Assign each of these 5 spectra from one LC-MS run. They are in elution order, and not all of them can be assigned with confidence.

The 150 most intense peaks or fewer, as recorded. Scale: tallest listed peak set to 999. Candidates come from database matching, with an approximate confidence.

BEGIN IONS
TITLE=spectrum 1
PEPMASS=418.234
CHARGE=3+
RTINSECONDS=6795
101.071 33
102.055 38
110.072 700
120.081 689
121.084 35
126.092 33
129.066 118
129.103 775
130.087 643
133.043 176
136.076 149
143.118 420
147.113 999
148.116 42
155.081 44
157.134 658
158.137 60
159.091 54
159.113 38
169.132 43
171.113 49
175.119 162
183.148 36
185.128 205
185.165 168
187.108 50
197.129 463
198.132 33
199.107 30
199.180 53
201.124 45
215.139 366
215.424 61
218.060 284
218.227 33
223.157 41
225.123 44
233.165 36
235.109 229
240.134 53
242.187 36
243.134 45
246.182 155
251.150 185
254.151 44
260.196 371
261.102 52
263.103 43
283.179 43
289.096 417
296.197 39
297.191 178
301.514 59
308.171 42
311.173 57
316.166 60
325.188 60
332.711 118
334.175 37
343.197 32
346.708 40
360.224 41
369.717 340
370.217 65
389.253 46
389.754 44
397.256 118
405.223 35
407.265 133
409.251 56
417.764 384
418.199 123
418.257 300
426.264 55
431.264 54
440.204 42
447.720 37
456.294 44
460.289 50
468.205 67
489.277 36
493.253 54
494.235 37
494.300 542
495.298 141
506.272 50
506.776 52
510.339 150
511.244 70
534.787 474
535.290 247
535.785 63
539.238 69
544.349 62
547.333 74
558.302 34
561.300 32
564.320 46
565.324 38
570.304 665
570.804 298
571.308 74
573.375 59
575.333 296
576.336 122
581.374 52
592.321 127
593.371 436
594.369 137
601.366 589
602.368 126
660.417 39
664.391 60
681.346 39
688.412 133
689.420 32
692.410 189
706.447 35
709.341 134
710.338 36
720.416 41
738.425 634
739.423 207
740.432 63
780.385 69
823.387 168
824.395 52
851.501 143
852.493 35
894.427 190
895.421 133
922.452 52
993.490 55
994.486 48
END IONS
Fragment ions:
- imm H, 110.07
- y1-H2O, 129.10
- y1-NH3, 130.09
- imm C(cam), 133.04
- y1, 147.11
- y1 iso1, 148.12
- a2, 157.13
- a2 iso1, 158.14
- b2, 185.13
- y2, 246.18
- int AGC[Carbamidomethyl], 289.10
- int IHG, 308.17
- y3-NH3, 343.20
- y3, 360.22
- y7^2+, 369.72
- y7^2+ iso1, 370.22
- y8^2+, 426.26
- y4, 431.26
- int GC[Carbamidomethyl]IH, 468.21
- y9^2+, 506.27
- y9^2+ iso1, 506.78
- y10^2+, 534.79
- y10^2+ iso1, 535.29
- y5, 544.35
- y11^2+, 570.30
- y11^2+ iso1, 570.80
- y11^2+ iso2, 571.31
- y6, 601.37
- y6 iso1, 602.37
- b7, 709.34
- b7 iso1, 710.34
- y7, 738.43
- y7 iso1, 739.42
- y7 iso2, 740.43
- y8, 851.50
Possible sequences:
  LAGC[Carbamidomethyl]IHGLANVK (secure, 99%)

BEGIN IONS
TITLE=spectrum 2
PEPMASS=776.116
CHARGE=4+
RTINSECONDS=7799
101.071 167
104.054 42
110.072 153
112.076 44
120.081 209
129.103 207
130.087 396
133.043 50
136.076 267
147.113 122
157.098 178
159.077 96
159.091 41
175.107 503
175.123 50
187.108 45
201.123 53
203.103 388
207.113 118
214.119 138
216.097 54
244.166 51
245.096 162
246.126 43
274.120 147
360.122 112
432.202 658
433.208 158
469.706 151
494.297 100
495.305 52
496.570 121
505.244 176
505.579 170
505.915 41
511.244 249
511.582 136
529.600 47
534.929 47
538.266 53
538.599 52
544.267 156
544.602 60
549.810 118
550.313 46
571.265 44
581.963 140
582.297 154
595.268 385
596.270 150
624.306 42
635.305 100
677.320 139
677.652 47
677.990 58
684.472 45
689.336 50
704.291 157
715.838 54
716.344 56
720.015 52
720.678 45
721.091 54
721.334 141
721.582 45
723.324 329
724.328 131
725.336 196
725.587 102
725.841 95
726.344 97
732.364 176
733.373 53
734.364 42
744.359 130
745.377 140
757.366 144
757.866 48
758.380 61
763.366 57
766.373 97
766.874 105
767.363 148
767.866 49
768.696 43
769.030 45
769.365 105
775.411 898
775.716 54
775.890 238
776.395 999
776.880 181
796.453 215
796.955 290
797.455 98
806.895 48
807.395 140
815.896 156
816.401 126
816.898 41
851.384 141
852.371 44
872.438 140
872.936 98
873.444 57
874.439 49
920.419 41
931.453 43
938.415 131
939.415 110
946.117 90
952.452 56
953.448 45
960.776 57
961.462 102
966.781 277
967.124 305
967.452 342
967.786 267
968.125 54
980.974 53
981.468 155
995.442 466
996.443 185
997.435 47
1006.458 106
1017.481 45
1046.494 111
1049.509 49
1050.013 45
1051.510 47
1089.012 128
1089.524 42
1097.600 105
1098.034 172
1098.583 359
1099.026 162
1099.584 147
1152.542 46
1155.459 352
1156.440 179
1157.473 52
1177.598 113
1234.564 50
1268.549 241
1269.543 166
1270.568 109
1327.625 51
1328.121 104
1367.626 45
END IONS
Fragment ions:
- imm Q, 101.07
- imm M, 104.05
- imm H, 110.07
- imm C(cam), 133.04
- imm Y, 136.08
- a2, 175.11
- y1, 175.12
- b2, 203.10
- int PM[Oxidation]D, 360.12
- y3, 432.20
- y3 iso1, 433.21
- y7^2+, 469.71
- y4, 595.27
- y4 iso1, 596.27
- y5, 723.32
- y5 iso1, 724.33
- y25^4+, 725.34
- y25^4+ iso1, 725.59
- y25^4+ iso2, 725.84
- y18^3+, 732.36
- y6, 851.38
- y7-H2O, 920.42
- y7, 938.42
- y7 iso1, 939.42
- y25^3+, 966.78
- y25^3+ iso1, 967.12
- y25^3+ iso2, 967.45
- y25^3+ iso3, 967.79
- y16^2+, 980.97
- y16^2+ iso1, 981.47
- y8, 995.44
- y8 iso1, 996.44
- y17^2+, 1049.51
- y17^2+ iso1, 1050.01
- y18-H2O^2+, 1089.01
- y18^2+, 1098.03
- y9, 1155.46
- y10, 1268.55
- y10 iso1, 1269.54
- y23^2+, 1327.63
- y23^2+ iso1, 1328.12
- y11, 1367.63
Possible sequences:
  TTPM[Oxidation]DSTGVPHILEHTVLC[Carbamidomethyl]GSQQYPC[Carbamidomethyl]R at M+1 (secure, 99%)

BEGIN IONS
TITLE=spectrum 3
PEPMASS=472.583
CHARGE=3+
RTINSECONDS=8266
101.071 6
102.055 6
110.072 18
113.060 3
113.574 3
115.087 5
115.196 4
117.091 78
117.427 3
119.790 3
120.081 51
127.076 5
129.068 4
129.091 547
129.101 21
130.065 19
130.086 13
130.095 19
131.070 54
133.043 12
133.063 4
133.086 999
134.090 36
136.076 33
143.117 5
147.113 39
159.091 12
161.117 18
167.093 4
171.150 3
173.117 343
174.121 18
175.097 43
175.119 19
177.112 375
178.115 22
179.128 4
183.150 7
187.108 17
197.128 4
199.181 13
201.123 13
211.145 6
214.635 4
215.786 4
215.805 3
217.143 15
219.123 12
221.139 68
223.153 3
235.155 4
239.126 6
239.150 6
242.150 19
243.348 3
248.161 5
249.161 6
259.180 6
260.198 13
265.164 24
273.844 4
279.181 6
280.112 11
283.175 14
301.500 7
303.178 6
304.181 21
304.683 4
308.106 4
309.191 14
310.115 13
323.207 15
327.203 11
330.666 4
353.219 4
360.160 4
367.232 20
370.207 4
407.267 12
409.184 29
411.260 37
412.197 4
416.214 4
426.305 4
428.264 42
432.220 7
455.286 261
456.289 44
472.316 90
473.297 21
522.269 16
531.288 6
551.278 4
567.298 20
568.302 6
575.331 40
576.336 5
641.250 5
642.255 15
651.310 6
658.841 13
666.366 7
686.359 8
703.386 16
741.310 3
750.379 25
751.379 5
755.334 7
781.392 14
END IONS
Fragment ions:
- imm H, 110.07
- imm F, 120.08
- y1-H2O, 129.10
- y1-NH3, 130.09
- imm C(cam), 133.04
- y1, 147.11
- a2, 187.11
- y2, 260.20
- y3, 407.27
- b3, 409.18
- b4, 522.27
- y4, 567.30
- y4 iso1, 568.30
- y10^2+, 658.84
- y5, 666.37
- b6, 750.38
- b6 iso1, 751.38
- y6, 781.39
Possible sequences:
  VDH[Carbamidomethyl]IIDVC[Carbamidomethyl]FLK (outside chance, 35%)

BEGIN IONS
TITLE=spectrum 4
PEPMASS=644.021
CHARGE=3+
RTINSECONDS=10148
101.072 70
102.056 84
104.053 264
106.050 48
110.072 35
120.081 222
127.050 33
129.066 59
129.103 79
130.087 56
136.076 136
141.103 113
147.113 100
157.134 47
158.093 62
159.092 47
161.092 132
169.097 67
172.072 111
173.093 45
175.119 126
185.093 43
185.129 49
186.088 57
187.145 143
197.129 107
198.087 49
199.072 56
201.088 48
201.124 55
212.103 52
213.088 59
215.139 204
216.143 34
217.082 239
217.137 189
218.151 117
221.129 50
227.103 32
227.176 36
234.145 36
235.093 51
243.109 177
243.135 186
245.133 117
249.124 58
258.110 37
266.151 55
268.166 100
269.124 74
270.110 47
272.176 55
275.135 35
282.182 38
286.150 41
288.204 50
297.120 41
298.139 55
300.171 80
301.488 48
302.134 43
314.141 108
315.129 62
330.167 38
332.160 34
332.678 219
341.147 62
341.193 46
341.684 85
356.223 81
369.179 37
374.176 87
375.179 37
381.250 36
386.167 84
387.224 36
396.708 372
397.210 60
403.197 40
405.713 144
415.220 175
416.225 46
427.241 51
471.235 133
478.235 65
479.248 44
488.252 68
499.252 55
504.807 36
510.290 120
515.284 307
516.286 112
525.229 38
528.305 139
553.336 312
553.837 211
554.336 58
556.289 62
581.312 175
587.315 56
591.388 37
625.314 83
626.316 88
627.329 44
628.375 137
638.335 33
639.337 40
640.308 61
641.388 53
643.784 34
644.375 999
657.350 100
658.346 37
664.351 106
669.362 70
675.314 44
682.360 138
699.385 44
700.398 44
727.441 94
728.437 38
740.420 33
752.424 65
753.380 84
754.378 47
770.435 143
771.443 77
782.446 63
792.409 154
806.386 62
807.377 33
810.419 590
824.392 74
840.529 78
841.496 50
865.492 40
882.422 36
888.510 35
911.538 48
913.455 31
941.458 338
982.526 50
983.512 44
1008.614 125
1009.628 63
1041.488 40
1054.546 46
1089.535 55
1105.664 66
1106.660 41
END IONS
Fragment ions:
- imm E, 102.06
- y1-H2O, 129.10
- y1-NH3, 130.09
- y1, 147.11
- imm W, 159.09
- y2-NH3, 201.12
- y2, 218.15
- a2, 272.18
- b2, 300.17
- y3-NH3, 330.17
- y10^2+, 504.81
- y5, 515.28
- y5 iso1, 516.29
- y11^2+, 553.34
- y11^2+ iso1, 553.84
- y11^2+ iso2, 554.34
- y6, 628.38
- b6, 640.31
- y7, 727.44
- b8-H2O, 806.39
- b8, 824.39
- y8, 840.53
- y9, 911.54
- y10, 1008.61
- b11, 1089.54
- y11, 1105.66
- y11 iso1, 1106.66
Possible sequences:
  LWAGPDPSPPALVLPAEAK at M+1 (secure, 99%)

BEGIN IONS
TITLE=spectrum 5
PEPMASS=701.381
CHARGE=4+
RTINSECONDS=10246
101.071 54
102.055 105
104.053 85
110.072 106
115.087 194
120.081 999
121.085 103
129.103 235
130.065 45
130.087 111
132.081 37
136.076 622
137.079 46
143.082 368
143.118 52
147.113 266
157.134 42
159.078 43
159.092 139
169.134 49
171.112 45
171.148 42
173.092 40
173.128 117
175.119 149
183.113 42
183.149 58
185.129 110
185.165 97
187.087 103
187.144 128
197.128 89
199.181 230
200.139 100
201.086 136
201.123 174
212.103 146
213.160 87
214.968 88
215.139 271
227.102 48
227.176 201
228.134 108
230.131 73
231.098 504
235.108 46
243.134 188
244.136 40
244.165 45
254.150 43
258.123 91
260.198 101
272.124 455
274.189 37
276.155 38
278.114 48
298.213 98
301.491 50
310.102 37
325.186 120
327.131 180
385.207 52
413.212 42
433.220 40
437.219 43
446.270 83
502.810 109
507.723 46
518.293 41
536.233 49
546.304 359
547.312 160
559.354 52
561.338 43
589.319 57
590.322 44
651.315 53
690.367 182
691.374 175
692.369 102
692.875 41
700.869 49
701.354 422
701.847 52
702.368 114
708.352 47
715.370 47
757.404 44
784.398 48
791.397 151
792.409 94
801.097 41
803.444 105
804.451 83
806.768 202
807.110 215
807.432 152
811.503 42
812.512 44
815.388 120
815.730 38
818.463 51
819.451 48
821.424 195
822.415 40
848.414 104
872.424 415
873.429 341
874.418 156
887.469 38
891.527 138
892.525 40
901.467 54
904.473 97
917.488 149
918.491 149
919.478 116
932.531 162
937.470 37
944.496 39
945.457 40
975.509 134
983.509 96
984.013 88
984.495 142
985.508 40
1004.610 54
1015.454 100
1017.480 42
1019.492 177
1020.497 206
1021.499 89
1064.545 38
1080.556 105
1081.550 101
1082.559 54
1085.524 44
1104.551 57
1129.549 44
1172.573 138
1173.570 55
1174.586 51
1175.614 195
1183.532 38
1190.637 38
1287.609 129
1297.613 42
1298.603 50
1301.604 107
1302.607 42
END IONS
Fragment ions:
- imm E, 102.06
- imm H, 110.07
- a2, 115.09
- y1-H2O, 129.10
- y1-NH3, 130.09
- imm Y, 136.08
- imm Y iso1, 137.08
- b2, 143.08
- y1, 147.11
- b3, 272.12
- y2, 276.16
- int IPN, 325.19
- b4, 385.21
- y3, 413.21
- y11^2+, 651.32
- b7-NH3, 692.37
- y21^3+, 806.77
- y21^3+ iso1, 807.11
- y7, 821.42
- y23^3+, 887.47
- y17^2+, 983.51
- y17^2+ iso1, 984.01
- y8, 984.50
- y9, 1085.52
- y10, 1172.57
- y10 iso1, 1173.57
- y11, 1301.60
- y11 iso1, 1302.61
Possible sequences:
  AAEIPNIKPDILIIESTYGTHIHEK (probable, 90%)

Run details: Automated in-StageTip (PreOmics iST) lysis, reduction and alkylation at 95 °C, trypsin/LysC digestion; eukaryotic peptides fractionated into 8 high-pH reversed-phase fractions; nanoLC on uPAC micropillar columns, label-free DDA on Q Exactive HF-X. Experimental condition: organism: Gallus gallus; fraction: high-pH fraction 7. The protease here was trypsin. Fragmented by HCD.